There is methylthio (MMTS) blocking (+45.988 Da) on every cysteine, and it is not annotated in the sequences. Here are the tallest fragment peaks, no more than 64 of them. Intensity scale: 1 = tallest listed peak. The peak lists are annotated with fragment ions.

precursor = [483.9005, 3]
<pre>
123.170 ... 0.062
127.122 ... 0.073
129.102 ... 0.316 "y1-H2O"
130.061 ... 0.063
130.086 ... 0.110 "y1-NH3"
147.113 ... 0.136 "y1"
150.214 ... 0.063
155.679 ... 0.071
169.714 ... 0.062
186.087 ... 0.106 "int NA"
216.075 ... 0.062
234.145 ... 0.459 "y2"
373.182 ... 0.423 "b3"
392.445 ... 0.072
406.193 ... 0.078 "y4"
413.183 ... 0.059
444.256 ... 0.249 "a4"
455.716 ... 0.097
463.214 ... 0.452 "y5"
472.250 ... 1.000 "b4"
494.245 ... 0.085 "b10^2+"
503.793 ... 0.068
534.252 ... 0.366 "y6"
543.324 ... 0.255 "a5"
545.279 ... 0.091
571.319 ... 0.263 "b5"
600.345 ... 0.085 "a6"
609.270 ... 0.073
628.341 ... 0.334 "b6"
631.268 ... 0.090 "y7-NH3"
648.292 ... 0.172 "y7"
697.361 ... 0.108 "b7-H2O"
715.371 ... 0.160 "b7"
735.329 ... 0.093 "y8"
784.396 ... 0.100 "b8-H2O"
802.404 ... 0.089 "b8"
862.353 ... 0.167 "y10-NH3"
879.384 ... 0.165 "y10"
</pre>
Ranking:
1. RSEVVGSSNAGGDSK | 99%
PTMs: none
Formula: C56H96N20O25
Explained intensity: 86%
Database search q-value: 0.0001
Measured neutral mass: 1448.680 Da
Residues the ladder does not order: R1-E3, G12-D13

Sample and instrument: Origin (species): Marchantia polymorpha. The proteins had been digested by trypsin. Measured on Orbitrap Exploris 480 (HCD).